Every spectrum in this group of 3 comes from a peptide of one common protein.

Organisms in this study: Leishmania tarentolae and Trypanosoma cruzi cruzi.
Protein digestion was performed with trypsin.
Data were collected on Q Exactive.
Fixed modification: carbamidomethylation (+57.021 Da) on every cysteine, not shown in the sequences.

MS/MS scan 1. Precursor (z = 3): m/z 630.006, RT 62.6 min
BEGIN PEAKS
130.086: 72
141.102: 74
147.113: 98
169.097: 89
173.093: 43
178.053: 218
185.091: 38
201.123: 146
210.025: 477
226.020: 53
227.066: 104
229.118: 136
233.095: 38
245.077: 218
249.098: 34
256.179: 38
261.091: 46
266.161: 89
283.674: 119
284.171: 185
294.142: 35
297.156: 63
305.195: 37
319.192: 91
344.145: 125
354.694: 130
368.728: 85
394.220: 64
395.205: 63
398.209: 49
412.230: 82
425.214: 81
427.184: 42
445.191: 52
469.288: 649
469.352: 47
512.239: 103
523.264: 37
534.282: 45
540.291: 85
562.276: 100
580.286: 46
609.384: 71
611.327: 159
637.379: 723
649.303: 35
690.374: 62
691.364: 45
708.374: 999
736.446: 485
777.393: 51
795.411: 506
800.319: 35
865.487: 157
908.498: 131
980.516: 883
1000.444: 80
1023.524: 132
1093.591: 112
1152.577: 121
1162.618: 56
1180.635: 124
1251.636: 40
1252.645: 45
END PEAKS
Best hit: VRVNPAVEDLSPAQQHK [secure, 99%]
Peak assignments: 147.113: y(1), 284.171: y(2), 412.230: y(3), 540.291: y(4), 611.327: y(5), 708.374: y(6), 354.694: y(6) 2+, 795.411: y(7), 398.209: y(7) 2+, 908.498: y(8), 1023.524: y(9), 1152.577: y(10), 1251.636: y(11), 256.179: b(2), 469.288: b(4), 283.674: b(5) 2+, 637.379: b(6), 319.192: b(6) 2+, 736.446: b(7), 368.728: b(7) 2+, 865.487: b(8), 980.516: b(9), 1093.591: b(10), 1180.635: b(11), 130.086: y(1)-NH3, 266.161: y(2)-H2O, 394.220: y(3)-H2O, 395.205: y(3)-NH3, 523.264: y(4)-NH3, 777.393: y(7)-H2O, 1162.618: b(11)-H2O, 609.384: a(6), 141.102: PA-CO internal, 169.097: PA internal, 185.091: SP internal, 201.123: LS internal, 227.066: ED-H2O internal, 229.118: VE internal, 245.077: ED internal, 297.156: PAQ internal, 344.145: VED internal, 425.214: PAQQ internal, 445.191: EDLS internal, 512.239: PAVED internal, 562.276: PAQQH internal, 1252.645: y(11) 13C

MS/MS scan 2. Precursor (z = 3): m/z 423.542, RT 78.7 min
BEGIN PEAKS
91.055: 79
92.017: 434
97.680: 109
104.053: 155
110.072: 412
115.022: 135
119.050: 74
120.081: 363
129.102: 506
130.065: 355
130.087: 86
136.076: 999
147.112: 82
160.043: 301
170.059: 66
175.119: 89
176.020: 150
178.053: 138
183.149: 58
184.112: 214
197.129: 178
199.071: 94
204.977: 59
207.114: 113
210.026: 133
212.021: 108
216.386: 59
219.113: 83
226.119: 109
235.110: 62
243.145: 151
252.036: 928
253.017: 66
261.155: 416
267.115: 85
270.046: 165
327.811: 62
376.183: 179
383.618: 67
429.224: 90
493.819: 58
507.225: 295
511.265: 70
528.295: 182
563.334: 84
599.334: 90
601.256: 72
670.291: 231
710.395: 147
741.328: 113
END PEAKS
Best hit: KNWVAYMDNK [secure, 99%]
Peak assignments: 147.112: y(1), 261.155: y(2), 376.183: y(3), 507.225: y(4), 670.291: y(5), 741.328: y(6), 243.145: b(2), 429.224: b(3), 528.295: b(4), 599.334: b(5), 129.102: y(1)-H2O, 130.087: y(1)-NH3, 226.119: b(2)-NH3, 511.265: b(4)-NH3, 104.053: imm. M, 136.076: imm. Y

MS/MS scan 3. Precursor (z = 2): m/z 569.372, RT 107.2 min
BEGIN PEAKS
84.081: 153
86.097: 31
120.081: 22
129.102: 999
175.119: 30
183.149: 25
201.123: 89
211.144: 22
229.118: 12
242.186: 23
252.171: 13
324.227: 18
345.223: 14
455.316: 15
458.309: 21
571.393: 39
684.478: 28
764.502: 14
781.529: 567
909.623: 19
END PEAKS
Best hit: DLKPIILGIR [secure, 99%]
Peak assignments: 175.119: y(1), 345.223: y(3), 458.309: y(4), 571.393: y(5), 684.478: y(6), 781.529: y(7), 909.623: y(8), 455.316: y(8) 2+, 229.118: b(2), 764.502: y(7)-NH3, 201.123: a(2), 183.149: PI-CO internal, 211.144: PI internal, 242.186: LK internal, 324.227: PII internal, 84.081: imm. K-NH3, 86.097: imm. L/I

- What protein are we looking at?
  Uncharacterized protein (LtaPh_2206691, A0A640KGV0, Leishmania tarentolae).

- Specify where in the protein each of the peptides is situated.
  VRVNPAVEDLSPAQQHK (73-89), DLKPIILGIR (120-129), KNWVAYMDNK (252-261).

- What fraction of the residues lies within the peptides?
  The peptides include 37 of the 302 residues of the protein (12%).